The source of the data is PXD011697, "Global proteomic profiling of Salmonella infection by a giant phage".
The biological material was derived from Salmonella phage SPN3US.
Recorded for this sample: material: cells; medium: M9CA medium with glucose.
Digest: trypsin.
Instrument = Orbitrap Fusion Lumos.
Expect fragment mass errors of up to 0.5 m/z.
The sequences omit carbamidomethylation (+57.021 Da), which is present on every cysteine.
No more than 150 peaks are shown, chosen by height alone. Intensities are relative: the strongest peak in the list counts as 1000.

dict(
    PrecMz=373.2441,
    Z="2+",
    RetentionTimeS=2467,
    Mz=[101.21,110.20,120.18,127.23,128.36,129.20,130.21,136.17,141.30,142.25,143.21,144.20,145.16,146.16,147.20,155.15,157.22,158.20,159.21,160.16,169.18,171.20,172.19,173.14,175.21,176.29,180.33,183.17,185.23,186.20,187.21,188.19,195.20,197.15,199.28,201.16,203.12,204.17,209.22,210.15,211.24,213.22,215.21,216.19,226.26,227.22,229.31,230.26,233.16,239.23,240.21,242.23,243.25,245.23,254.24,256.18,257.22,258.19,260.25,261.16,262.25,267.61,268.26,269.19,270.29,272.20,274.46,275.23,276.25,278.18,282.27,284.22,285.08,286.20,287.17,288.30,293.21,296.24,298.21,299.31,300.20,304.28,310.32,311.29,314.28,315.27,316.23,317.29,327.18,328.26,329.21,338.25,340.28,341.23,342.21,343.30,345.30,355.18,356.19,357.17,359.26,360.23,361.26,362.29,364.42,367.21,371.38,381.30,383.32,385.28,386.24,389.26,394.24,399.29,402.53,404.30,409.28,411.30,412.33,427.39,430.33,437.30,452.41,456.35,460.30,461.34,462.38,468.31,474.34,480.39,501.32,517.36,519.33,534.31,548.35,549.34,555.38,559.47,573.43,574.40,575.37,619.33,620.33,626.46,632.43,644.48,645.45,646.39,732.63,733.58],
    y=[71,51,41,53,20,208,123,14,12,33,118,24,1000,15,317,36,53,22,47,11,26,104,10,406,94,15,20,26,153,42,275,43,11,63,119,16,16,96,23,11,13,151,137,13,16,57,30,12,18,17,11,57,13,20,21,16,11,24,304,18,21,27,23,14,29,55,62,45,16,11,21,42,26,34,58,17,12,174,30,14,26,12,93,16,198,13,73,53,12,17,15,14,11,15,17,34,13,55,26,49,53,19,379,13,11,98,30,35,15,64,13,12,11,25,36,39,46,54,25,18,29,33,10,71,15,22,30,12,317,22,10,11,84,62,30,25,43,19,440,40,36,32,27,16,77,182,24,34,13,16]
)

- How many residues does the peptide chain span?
  7 residues.

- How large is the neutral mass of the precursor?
  Evaluating 2 × (m/z − 1.00728) gives 744.474 Da.

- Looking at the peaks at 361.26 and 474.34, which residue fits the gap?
  With a residue mass of 113.08, leucine or isoleucine (L/I) matches the gap of 113.08.

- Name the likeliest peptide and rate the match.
  TAVLTLK
Reliability: confident, 99%
Alternatives: -

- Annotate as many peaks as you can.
  129.20 y1-H2O, 145.16 a2, 147.20 y1, 155.15 b2-H2O, 173.14 b2, 242.23 y2-H2O, 254.24 b3-H2O, 260.25 y2, 272.20 b3, 343.30 y3-H2O, 361.26 y3, 362.29 y3 iso1, 367.21 b4-H2O, 385.28 b4, 386.24 b4 iso1, 456.35 y4-H2O, 474.34 y4, 555.38 y5-H2O, 573.43 y5, 574.40 y5 iso1, 644.48 y6, 645.45 y6 iso1